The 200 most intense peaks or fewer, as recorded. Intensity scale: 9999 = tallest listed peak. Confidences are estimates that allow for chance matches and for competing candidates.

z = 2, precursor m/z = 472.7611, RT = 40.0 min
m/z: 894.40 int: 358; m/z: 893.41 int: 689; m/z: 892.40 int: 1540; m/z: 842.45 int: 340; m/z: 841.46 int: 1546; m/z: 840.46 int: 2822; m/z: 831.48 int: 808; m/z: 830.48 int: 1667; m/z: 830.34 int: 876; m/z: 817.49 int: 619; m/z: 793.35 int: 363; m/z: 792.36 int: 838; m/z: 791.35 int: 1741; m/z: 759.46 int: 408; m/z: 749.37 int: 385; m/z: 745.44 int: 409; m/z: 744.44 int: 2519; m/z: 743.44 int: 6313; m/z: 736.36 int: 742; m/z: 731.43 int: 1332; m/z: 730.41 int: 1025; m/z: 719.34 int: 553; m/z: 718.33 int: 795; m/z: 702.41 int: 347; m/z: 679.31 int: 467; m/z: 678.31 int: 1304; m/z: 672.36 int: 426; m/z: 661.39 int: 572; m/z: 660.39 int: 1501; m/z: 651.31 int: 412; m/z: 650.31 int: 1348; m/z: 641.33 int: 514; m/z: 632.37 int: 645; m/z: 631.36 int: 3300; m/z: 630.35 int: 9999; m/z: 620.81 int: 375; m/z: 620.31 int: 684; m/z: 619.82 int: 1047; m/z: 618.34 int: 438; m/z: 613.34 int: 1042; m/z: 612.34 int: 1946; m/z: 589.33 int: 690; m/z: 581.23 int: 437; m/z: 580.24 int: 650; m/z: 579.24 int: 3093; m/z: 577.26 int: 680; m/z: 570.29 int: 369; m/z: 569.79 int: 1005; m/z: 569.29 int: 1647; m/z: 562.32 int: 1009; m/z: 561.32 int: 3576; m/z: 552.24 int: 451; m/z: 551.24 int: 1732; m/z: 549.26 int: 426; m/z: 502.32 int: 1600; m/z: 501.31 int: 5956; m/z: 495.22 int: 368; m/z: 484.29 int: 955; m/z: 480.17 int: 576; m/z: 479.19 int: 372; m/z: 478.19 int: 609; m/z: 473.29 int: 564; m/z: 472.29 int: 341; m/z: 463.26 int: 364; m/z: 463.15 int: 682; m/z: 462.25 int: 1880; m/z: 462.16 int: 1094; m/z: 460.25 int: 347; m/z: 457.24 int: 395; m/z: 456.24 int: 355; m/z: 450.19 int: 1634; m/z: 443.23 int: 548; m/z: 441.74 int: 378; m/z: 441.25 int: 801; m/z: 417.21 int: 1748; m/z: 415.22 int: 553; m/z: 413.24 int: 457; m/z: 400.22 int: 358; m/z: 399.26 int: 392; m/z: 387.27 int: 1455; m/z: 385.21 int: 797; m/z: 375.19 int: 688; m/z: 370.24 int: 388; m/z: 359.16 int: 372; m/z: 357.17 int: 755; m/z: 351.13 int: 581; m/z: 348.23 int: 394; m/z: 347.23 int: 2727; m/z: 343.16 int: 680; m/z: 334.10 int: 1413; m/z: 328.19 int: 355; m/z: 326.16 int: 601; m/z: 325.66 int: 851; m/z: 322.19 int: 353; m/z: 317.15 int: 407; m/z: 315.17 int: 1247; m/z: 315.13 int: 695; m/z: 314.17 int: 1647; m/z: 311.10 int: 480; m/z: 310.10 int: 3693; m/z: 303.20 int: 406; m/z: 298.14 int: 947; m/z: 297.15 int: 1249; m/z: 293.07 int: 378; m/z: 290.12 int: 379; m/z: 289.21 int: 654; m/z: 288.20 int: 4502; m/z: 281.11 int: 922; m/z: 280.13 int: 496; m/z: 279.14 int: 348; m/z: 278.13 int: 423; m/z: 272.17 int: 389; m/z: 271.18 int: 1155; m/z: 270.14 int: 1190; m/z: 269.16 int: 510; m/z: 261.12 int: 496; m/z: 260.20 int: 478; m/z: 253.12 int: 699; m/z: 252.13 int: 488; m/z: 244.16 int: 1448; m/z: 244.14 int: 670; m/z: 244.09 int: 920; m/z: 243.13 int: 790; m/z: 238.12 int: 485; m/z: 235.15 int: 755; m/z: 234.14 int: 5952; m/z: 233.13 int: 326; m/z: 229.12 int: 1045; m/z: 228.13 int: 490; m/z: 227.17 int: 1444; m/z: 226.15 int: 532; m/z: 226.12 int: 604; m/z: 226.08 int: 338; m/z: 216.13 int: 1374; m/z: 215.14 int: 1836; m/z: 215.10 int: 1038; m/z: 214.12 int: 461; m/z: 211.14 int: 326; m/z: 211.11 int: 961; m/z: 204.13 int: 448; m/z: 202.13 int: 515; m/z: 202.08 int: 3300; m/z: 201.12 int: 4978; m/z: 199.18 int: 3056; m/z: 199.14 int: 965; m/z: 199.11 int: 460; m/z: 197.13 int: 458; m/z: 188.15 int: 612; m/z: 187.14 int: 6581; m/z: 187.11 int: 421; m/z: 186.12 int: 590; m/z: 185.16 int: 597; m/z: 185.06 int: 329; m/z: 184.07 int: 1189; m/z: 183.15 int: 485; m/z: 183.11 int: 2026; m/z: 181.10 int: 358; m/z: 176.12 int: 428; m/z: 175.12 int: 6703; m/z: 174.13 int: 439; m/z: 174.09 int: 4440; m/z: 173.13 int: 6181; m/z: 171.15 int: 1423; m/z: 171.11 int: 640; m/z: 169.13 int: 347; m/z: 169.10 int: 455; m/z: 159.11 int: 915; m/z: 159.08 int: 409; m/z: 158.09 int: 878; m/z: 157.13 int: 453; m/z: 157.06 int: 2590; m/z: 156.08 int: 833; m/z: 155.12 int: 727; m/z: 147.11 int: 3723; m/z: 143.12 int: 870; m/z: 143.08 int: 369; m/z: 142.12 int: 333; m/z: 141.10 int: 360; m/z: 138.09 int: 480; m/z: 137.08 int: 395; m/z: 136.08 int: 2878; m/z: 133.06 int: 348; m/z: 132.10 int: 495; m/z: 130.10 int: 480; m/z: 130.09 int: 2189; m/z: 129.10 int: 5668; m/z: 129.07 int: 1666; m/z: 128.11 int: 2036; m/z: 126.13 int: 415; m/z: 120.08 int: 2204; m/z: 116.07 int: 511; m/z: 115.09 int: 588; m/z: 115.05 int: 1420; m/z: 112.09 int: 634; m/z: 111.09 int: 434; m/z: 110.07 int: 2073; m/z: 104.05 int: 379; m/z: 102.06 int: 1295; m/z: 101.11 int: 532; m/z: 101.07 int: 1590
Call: NSLENVIR [0.99]
Formula: C39H69N13O14
Matched intensity: 27%
Bonds covered: 6 of 7
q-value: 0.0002
Protein match: Eukaryotic translation initiation factor 3 subunit A (eIF3a, Q9VN25)
Residues: 86-93
Species: Drosophila melanogaster
Observed mass: 943.508 Da
Specificity: one end was not made by the enzyme
Residues whose order the peaks leave open: N1-S2
Fragment matches: 175.12 y1 | 288.20 y2 | 387.27 y3 | 501.31 y4 | 630.35 y5 | 743.44 y6 | 202.08 b2 | 315.17 b3 | 158.09 y1-NH3 | 271.18 y2-NH3 | 370.24 y3-NH3 | 484.29 y4-NH3 | 612.34 y5-H2O | 184.07 b2-H2O | 185.06 b2-NH3 | 297.15 b3-H2O | 298.14 b3-NH3 | 174.09 a2 | 343.16 internal ENV | 357.17 internal LEN | 456.24 internal LENV | 102.06 imm(E) | 112.09 imm(R-NH3) | 176.12 y1 13C | 289.21 y2 13C | 502.32 y4 13C | 631.36 y5 13C | 632.37 y5 13C2 | 744.44 y6 13C | 745.44 y6 13C2

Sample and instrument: Source species: Drosophila melanogaster. Proteins were proteolysed with trypsin. The peptide ions were fragmented by HCD; the mass spectrometer was Q Exactive.